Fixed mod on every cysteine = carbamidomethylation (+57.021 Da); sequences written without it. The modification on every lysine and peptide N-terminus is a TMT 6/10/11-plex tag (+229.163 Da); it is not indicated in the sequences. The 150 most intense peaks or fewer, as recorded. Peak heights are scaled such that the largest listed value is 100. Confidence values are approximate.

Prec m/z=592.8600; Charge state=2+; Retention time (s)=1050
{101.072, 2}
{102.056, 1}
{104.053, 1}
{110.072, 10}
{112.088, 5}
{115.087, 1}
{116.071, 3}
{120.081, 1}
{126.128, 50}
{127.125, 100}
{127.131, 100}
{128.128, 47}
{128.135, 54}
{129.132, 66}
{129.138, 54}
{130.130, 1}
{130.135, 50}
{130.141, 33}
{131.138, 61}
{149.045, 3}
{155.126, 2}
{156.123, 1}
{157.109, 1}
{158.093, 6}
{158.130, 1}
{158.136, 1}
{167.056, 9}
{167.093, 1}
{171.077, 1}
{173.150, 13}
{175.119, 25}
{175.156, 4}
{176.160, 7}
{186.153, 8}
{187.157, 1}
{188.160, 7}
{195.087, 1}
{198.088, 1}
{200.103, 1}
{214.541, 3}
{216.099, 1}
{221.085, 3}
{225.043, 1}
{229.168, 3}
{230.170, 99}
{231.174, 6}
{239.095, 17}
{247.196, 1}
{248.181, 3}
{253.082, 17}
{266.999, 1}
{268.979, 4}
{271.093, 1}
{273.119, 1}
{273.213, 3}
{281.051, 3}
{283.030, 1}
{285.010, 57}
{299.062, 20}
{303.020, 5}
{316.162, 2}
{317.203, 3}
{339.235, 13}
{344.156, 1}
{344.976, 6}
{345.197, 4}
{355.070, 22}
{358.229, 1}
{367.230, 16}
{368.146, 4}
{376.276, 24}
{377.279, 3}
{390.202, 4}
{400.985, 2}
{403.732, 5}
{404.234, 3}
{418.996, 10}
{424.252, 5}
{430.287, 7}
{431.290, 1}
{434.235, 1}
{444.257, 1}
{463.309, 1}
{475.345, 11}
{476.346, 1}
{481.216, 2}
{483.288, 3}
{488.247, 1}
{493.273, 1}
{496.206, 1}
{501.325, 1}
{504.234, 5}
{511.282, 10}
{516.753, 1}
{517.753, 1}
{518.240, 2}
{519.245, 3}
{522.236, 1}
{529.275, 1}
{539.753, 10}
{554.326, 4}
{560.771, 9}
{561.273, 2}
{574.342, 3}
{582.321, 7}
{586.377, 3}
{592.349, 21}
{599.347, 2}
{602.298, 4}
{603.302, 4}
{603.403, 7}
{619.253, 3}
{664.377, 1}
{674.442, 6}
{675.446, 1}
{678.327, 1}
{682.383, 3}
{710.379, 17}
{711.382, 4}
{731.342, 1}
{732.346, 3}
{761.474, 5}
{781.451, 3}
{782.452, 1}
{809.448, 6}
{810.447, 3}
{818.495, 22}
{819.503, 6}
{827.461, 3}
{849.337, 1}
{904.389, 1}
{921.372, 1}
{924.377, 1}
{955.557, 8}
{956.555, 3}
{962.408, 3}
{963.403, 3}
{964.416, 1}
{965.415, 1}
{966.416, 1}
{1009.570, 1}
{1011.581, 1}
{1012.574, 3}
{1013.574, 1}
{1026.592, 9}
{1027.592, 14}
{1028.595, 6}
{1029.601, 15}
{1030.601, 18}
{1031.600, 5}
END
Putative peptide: HGSAQVK
Match confidence: almost certain
Elemental formula: C46[13C]8H91N13[15N]2O14
Error: -2.1 ppm
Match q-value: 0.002
Precursor neutral mass: 1183.705 Da
Specificity: one end was not made by the enzyme
Fragment assignments: 127.131 tag reporter, 127.125 tag reporter, 230.170 whole tag, 129.132 tag reporter, 131.138 tag reporter, 128.135 tag reporter, 129.138 tag reporter, 130.135 tag reporter, 126.128 tag reporter, 128.128 tag reporter, 130.141 tag reporter, 376.276 y1, 818.495 y6, 710.379 b5, 367.230 b1, 339.235 a1, 475.345 y2, 110.072 imm(H), 511.282 b3, 582.321 b4, 603.403 y3, 674.442 y4, 231.174 whole tag isotope, 809.448 b6, 819.503 y6 isotope, 761.474 y5, 424.252 b2, 554.326 a4, 711.382 b5 isotope, 377.279 y1 isotope, 682.383 a5, 483.288 a3, 781.451 a6, 810.447 b6 isotope, 586.377 y3-NH3, 101.072 imm(Q), 130.130 tag reporter, 476.346 y2 isotope, 344.156 int GSAQ, 675.446 y4 isotope, 782.452 a6 isotope, 198.088 int GSA-H2O, 493.273 b3-H2O, 216.099 int GSA

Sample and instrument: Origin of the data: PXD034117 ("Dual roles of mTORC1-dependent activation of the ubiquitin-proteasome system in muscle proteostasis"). organism=Mus musculus. Sample details: material: skeletal muscle. Protein cleavage by trypsin. The data come from Q Exactive HF.